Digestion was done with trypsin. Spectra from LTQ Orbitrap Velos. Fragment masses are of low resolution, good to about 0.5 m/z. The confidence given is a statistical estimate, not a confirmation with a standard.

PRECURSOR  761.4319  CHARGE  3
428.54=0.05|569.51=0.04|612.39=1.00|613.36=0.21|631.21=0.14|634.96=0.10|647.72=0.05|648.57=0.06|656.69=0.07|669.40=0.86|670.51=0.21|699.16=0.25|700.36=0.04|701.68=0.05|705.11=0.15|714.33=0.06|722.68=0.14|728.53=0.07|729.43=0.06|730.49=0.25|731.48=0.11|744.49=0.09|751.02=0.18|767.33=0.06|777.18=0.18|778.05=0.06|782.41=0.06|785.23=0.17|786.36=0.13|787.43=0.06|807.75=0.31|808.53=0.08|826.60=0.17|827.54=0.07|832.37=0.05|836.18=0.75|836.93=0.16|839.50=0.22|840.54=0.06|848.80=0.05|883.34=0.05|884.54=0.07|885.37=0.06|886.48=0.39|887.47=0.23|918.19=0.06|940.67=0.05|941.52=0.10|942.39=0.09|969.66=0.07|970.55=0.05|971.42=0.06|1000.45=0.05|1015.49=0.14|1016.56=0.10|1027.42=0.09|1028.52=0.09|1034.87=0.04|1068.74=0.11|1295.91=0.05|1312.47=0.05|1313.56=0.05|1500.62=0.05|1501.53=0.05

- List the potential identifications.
  LVAYAIVGVEPSIMGIGPSPAIK
Certainty: 0.99
Next best: none

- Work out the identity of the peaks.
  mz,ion
612.39,y6
669.40,y7
670.51,y7 M+1
699.16,y14(2+)
722.68,b14(2+)
730.49,b7
731.48,b7 M+1
751.02,b15(2+)
777.18,y16(2+)
782.41,y8
807.75,b16(2+)
826.60,y17(2+)
836.18,b17(2+)
839.50,y9
840.54,y9 M+1
884.54,b18(2+)
886.48,b9
887.47,b9 M+1
1015.49,b10
1016.56,b10 M+1
1068.74,b22(2+)

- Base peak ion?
  The peak at m/z 612.39 is assigned to y6, which represents the last 6 residues (PSPAIK), charge 1+.

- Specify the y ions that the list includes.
  y6, y7, y8, y9, y14, y16 and y17.

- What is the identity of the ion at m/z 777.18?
  The ion at m/z 777.18 is y16(2+), corresponding to the last 16 residues (GVEPSIMGIGPSPAIK), charge 2+.

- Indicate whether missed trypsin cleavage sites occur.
  No.